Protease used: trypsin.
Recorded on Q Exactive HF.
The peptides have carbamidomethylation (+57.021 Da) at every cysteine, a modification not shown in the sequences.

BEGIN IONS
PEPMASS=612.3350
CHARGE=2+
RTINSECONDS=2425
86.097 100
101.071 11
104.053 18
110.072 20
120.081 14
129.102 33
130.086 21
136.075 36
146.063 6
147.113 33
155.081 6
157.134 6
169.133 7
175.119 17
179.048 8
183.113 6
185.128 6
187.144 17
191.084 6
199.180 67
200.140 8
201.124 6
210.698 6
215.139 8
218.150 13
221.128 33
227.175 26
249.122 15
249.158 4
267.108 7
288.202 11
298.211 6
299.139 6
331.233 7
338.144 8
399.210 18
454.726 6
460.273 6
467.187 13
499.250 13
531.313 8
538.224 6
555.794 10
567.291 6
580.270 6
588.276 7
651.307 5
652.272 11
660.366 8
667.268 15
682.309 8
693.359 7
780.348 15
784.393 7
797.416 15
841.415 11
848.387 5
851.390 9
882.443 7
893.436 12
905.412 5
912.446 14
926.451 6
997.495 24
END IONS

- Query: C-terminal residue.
  K (lysine).

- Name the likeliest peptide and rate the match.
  {"LIAEHEAELAK": "99%"}

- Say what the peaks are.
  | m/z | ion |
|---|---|
| 86.097 | immonium L/I |
| 110.072 | immonium H |
| 129.102 | y1-H2O |
| 130.086 | y1-NH3 |
| 147.113 | y1 |
| 157.134 | internal IA-CO |
| 185.128 | internal IA |
| 199.180 | a2 |
| 200.140 | y2-H2O |
| 201.124 | y2-NH3 |
| 218.150 | y2 |
| 227.175 | b2 |
| 267.108 | internal EH |
| 298.211 | b3 |
| 331.233 | y3 |
| 338.144 | internal AEH |
| 399.210 | y7²⁺ |
| 454.726 | y8-H2O²⁺ |
| 460.273 | y4 |
| 467.187 | internal AEHE |
| 499.250 | y9²⁺ |
| 531.313 | y5 |
| 555.794 | y10²⁺ |
| 693.359 | b6 |
| 797.416 | y7 |
| 893.436 | b8 |
| 926.451 | y8 |
| 997.495 | y9 |

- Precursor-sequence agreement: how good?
  From the calculated m/z, 612.3352, an error of -0.2 ppm follows.

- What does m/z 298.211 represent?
  The m/z 298.211 peak is b3, meaning the first 3 residues (LIA), charge 1+.

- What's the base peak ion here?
  The annotation at m/z 86.097 is immonium L/I, which stands for the immonium ion of leucine or isoleucine.

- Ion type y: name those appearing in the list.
  y1, y2, y3, y4, y5, y7, y8, y9 and y10.